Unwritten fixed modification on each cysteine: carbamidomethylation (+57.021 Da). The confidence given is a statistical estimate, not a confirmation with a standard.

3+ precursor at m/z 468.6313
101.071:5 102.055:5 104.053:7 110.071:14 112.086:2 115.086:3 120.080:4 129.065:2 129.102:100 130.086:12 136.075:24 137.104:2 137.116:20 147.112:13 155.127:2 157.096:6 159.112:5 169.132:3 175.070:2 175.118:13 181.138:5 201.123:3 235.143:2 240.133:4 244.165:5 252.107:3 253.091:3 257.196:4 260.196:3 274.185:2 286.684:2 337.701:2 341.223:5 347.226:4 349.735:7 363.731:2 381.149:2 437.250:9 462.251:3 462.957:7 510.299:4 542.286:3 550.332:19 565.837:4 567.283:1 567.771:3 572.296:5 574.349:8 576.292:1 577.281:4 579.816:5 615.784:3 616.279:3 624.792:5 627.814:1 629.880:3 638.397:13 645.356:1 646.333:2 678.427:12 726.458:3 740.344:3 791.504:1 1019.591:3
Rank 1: KKKNNIKLYVR (0.99)
Mods: none
Molecular formula: C64H114N20O15
Error: -3.7 ppm
Share of listed intensity explained: 54%
Precursor neutral mass: 1402.872 Da
Residues the ladder does not order: none
Annotation: {"b2^2+": 129.102, "Y immonium": 136.075, "y4": 550.332, "y10^2+": 638.397, "y1": 175.118, "y5": 678.427, "y3": 437.250, "y9^2+": 574.349, "precursor-17^3+": 462.957, "y9-17^2+": 565.837, "y8^2+": 510.299, "b2": 257.196, "y10-17^2+": 629.880, "b6": 726.458, "y8": 1019.591, "R-17 immonium": 112.086, "y2": 274.185, "b6^2+": 363.731, "y6": 791.504}

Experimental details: The sample analysed here came from Homo sapiens. Conditions of this sample: material: cell lysate; method: SILAC, Q Exactive; silac pair: MCF-10A vs MCF-7. Proteins were proteolysed with trypsin. Note that fragmentation was by HCD.